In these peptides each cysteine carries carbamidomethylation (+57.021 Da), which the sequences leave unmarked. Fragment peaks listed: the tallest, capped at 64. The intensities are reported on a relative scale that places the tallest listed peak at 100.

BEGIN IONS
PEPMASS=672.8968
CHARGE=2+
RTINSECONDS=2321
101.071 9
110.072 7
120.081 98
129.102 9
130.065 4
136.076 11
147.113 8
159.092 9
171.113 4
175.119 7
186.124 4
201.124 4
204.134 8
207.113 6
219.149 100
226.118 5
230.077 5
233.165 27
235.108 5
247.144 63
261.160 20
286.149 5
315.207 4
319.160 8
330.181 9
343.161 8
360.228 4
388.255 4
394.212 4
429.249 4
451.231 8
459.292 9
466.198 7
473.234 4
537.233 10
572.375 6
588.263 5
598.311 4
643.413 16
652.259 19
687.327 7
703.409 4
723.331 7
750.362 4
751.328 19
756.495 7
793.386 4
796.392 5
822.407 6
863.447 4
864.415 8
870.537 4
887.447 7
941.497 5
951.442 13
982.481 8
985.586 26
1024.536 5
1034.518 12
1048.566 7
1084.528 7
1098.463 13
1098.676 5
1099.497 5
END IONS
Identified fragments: {"y1 +K": 147.113, "y3 +QI": 388.255, "y4 +A": 459.292, "y5 +L": 572.375, "y6 +A": 643.413, "y7 +I": 756.495, "y8 +N": 870.537, "b2 +VF": 247.144, "b3 +I": 360.228, "y1-H2O": 129.102, "a2": 219.149, "internal N(+0.98)N": 230.077, "internal FI-CO": 233.165, "internal FI": 261.160, "internal IN(+0.98)N": 343.161, "immonium Q": 101.071, "immonium F": 120.081}
Best candidate: VFIN(+0.98)NIALAQIK (prob. 0.90) / VFINN(+0.98)IALAQIK (prob. 0.10)
The peaks do not settle the modification site.
PTMs: deamidation on N4
Chemical formula: C63H105N15O17
Precursor mass error: -1.7 ppm
Share of listed intensity explained: 54%
Bond coverage: 9 of 11
Organism: Homo sapiens
Residues whose order the peaks leave open: V1-F2, Q10-I11

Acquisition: In terms of species, the sample is from Homo sapiens. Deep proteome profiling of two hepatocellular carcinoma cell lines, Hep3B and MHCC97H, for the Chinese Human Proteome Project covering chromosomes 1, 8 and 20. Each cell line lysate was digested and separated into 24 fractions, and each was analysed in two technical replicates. Recorded for this sample: run type: fraction series; strain: MHCC97H; material: cells; health: hepatocellular carcinoma; method: Q Exactive, data-dependent LC-MS/MS; fraction: fraction 14. Fragmentation: HCD.